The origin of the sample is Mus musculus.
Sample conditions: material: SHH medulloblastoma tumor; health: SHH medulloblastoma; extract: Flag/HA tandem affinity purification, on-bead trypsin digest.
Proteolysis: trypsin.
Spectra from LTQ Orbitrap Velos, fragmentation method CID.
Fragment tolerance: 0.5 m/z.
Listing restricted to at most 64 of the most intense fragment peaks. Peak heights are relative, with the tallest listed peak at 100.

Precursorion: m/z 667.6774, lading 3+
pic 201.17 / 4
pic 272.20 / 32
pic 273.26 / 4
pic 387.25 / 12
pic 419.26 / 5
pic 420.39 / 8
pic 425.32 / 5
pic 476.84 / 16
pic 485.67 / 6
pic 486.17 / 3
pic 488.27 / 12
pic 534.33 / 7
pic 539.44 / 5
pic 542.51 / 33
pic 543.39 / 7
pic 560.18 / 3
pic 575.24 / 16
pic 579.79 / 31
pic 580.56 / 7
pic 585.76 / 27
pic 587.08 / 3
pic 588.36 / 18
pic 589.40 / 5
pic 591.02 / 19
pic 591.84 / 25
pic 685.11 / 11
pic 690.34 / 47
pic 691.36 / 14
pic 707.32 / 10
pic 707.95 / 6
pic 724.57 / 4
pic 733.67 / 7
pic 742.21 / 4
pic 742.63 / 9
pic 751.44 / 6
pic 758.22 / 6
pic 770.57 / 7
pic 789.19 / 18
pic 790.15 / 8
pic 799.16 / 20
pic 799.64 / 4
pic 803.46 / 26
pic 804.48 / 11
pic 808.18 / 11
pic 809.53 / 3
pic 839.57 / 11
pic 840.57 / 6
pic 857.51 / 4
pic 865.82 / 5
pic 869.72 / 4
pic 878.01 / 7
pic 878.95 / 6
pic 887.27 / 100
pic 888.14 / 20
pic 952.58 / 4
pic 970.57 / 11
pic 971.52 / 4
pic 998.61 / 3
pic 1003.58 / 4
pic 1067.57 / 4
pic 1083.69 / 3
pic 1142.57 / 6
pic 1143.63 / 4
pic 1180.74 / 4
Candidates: {"DLPVYPAELSLLDSTDPR": "99%"}
PTMs: none
Theoretical neutral mass: 2000.0102 Da
Mass error: +0.1 ppm
Backbone bonds with an ion: 10 of 17
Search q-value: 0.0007
From protein: Transcription factor Atoh1 (Atoh1, P48985)
Residues: 43-60
Order taken from the database: D1-L2, P3-V4, P6-L9, S10-L11, P17-R18
Fragment matches: 272.20 [y2], 387.25 [y3], 488.27 [y4], 575.24 [y5], 690.34 [y6], 803.46 [y7], 1003.58 [y9], 707.32 [y13++], 789.19 [y14++], 887.27 [y16++], 425.32 [b4], 588.36 [b5], 998.61 [b9], 808.18 [b15++], 878.01 [y16-H2O++], 1067.57 [b10-H2O], 534.33 [b10-H2O++], 1180.74 [b11-H2O], 591.02 [b11-H2O++], 799.16 [b15-H2O++], 201.17 [a2], 857.51 [a8], 970.57 [a9], 589.40 [b5 isotope], 691.36 [y6 isotope], 804.48 [y7 isotope]